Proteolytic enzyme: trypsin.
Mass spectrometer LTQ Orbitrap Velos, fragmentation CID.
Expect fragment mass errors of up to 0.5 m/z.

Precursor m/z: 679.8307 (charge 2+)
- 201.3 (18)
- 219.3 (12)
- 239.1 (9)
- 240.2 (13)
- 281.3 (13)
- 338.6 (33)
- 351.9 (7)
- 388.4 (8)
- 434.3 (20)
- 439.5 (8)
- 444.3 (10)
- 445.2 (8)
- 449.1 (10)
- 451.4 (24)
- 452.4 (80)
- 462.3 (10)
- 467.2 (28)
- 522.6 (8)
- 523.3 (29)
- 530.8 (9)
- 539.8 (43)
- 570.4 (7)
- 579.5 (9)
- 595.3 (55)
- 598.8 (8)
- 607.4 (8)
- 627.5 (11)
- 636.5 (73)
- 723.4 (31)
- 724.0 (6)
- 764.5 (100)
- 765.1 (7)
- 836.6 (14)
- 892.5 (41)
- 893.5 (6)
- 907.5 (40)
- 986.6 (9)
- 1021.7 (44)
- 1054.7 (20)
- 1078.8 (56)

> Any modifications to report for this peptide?
Yes, report an iTRAQ 8-plex tag on the N-terminus and oxidation on M1.

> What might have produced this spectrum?
(+304.21)-M(+15.99)ALQQEGFD 0.99

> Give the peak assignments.
281.3 (y2); 452.4 (b1); 467.2 (y4); 523.3 (b2); 595.3 (y5); 636.5 (b3); 723.4 (y6); 764.5 (b4); 836.6 (y7); 892.5 (b5); 893.5 (b5 M+1); 907.5 (y8); 1021.7 (b6); 1078.8 (b7)

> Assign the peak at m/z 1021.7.
The signal at m/z 1021.7 is annotated b6: the first 6 residues (MALQQE), charge 1+.

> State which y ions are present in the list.
y2, y4, y5, y6, y7 and y8.